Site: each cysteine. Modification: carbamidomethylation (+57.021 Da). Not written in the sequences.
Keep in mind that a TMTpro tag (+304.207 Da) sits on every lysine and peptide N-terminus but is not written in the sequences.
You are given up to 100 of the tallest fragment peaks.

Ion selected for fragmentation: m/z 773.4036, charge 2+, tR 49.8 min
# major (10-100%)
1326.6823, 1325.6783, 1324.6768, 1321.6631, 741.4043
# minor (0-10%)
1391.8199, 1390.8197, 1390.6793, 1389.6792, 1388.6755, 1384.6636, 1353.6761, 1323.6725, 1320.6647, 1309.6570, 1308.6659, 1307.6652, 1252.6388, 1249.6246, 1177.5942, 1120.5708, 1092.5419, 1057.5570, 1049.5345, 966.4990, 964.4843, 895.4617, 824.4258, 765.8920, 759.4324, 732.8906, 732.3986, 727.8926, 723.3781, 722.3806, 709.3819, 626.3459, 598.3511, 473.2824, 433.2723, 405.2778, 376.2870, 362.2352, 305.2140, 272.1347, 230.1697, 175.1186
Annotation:
| m/z | ion |
|---|---|
| 741.4043 | precursor-CH4SO 2+ |
| 966.4990 | y9 |
| 175.1186 | y1 |
| 1353.6761 | b11-H2O |
| 305.2140 | tag ion |
| 362.2352 | b1 |
| 1120.5708 | y11-CH4SO |
| 723.3781 | y6 |
| 824.4258 | y7 |
| 895.4617 | y8 |
| 272.1347 | y2-NH3 |
| 405.2778 | a2 |
| 473.2824 | y4 |
| 1049.5345 | y10-CH4SO |
| 722.3806 | b5 |
| 433.2723 | b2 |
| 759.4324 | b6-CH4SO |
Candidates:
1. GAM[Oxidation]AATYSALNR [very likely, 90%]
Mods: oxidation on M3
Chemical formula: C59[13C]7H109N17[15N]2O21S
Intensity explained: 51%
Bonds covered: 8 of 11
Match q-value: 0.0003
Protein match: Ribosomal protein S6 kinase alpha-3 (RPS6KA3, P51812)
Position in protein: 701-712
Stretches of unproven order: Y7-S8, A9-N11

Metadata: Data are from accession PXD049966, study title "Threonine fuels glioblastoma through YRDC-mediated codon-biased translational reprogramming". The specimen is from Homo sapiens. Sample details: strain: GSC456; material: glioblastoma stem cells; health: glioblastoma; fraction: 04. Protease used: trypsin. Mass spectrometer: Orbitrap Fusion Lumos. Fragmentation method: HCD.